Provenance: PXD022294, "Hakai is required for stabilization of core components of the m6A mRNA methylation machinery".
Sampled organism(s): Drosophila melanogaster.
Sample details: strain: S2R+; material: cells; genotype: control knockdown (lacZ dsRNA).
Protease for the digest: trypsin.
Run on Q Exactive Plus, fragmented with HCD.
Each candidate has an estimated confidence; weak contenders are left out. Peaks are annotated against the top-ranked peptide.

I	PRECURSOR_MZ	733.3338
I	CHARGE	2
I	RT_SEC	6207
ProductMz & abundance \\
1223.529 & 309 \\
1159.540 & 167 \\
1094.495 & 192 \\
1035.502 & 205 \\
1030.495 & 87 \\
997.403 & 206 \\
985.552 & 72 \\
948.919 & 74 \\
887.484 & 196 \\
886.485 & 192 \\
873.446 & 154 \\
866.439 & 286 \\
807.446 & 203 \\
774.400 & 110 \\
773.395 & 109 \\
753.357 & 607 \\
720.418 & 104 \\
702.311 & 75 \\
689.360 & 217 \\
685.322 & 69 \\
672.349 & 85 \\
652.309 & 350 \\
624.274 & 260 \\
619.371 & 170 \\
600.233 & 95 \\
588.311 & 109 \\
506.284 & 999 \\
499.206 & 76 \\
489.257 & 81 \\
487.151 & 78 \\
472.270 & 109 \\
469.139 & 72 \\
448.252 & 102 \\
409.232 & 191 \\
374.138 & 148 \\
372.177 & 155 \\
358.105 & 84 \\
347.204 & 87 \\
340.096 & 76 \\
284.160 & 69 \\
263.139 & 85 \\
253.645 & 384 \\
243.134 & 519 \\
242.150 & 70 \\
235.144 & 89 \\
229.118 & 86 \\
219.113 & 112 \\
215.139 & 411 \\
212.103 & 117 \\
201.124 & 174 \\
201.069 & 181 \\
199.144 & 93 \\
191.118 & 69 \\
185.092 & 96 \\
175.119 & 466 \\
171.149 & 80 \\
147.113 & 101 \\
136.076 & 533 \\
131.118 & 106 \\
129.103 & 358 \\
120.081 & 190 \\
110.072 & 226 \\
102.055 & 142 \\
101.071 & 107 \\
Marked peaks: y1 +R = 175.119 | y3 +AT = 347.204 | y4 +T = 448.252 | y6 +GM(+15.99) = 652.309 | y7 +T = 753.357 | y8 +L = 866.439 | y9 +C(+125.05) = 1094.495 | b2 +LE = 243.134 | b3 +E = 372.177 | b4 +C(+125.05) = 600.233 | y6-CH4SO = 588.311 | y7-CH4SO = 689.360 | y9-CH4SO = 1030.495 | y10-CH4SO = 1159.540 | a2 = 215.139 | internal-EEC(+125.05)-H2O = 469.139 | internal-EEC(+125.05) = 487.151 | immonium E = 102.055
Top candidate: LEEC(+125.05)LTGM(+15.99)TATR
Reliability: firm
PTMs: N-ethylmaleimide on C4 and oxidation on M8
Calculated monoisotopic mass: 1464.6589 Da
Error: -4.0 ppm
Cleavages seen: 8 of 11
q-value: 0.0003
Protein match: HECT-type E3 ubiquitin transferase (HUWE1, X2JF73)
Looks chimeric with: SPNPNNPM(+15.99)EYC(+125.05)STIPPHR (3+, m/z 732.33): b2 = 185.092 | y3 = 409.232 | y4 = 506.284 | y5 = 619.371 | b6 = 624.274 | y6 = 720.418 | y7 = 807.446 | b9 = 997.403 | y8 = 1035.502